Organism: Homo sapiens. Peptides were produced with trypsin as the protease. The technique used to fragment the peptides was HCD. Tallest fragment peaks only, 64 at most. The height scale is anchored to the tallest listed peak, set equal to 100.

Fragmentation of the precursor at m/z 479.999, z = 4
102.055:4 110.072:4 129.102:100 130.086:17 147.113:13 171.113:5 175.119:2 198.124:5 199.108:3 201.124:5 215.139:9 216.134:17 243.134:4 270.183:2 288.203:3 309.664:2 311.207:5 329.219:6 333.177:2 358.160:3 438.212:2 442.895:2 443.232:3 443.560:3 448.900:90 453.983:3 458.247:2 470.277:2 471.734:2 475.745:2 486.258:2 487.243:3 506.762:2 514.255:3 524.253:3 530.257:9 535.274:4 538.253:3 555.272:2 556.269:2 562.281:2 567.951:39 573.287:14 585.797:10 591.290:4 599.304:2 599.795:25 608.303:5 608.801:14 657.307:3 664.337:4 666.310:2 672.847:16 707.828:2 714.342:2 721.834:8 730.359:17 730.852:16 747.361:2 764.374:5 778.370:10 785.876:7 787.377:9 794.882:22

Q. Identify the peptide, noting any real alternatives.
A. SKIEDIRAEQEREGEK, 99%

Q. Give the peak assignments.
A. 147.113 (y_1); 333.177 (y_3); 309.664 (y_5++); 747.361 (y_6); 438.212 (y_7++); 538.253 (y_9++); 672.847 (y_11++); 448.900 (y_11+++); 730.359 (y_12++); 487.243 (y_12+++); 794.882 (y_13++); 530.257 (y_13+++); 567.951 (y_14+++); 216.134 (b_2); 329.219 (b_3); 573.287 (b_5); 129.102 (y_1-H2O); 130.086 (y_1-NH3); 664.337 (y_11-NH3++); 785.876 (y_13-H2O++); 198.124 (b_2-H2O); 199.108 (b_2-NH3); 311.207 (b_3-H2O); 555.272 (b_5-H2O); 475.745 (precursor-NH3++++); 215.139 (internal IE-CO); 243.134 (internal IE); 358.160 (internal IED); 486.258 (internal KIED); 102.055 (E immonium)

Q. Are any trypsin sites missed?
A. It contains 3, located after K2, R7 and R12.

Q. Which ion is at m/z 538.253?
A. At m/z 538.253 the ion is y_9++, which denotes the last 9 residues (AEQEREGEK), charge 2+.